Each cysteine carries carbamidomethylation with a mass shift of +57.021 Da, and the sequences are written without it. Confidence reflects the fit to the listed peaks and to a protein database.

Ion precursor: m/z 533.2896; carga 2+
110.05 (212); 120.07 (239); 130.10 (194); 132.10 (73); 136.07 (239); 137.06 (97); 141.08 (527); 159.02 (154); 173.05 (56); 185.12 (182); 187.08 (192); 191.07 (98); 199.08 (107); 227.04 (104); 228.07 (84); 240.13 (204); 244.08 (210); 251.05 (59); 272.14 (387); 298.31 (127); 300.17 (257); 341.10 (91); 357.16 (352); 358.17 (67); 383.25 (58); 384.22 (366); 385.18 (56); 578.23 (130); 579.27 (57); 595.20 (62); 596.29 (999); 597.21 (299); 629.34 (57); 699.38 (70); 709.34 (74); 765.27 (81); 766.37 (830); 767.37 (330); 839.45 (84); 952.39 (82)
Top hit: LWGIPDQAR[+10.0083]
ID confidence: confident
Error: +0.4 ppm
Bonds covered: 6 of 8
Neutral mass: 1064.565 Da
Peak labels: 159.02 [imm. W], 185.12 [y1], 272.14 [a2], 300.17 [b2], 357.16 [b3], 358.17 [b3+i], 384.22 [y3], 385.18 [y3+i], 578.23 [y5-H2O], 596.29 [y5], 597.21 [y5+i], 709.34 [y6], 766.37 [y7], 767.37 [y7+i], 952.39 [y8]

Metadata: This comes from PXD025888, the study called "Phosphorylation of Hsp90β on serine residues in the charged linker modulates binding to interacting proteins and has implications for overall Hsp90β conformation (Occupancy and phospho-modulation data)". The sample was sourced from Homo sapiens. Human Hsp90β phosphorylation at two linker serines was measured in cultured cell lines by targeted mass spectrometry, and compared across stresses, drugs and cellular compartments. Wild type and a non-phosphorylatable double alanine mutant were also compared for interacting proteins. Measured on Orbitrap Fusion. Fragment tolerance: 0.5 m/z.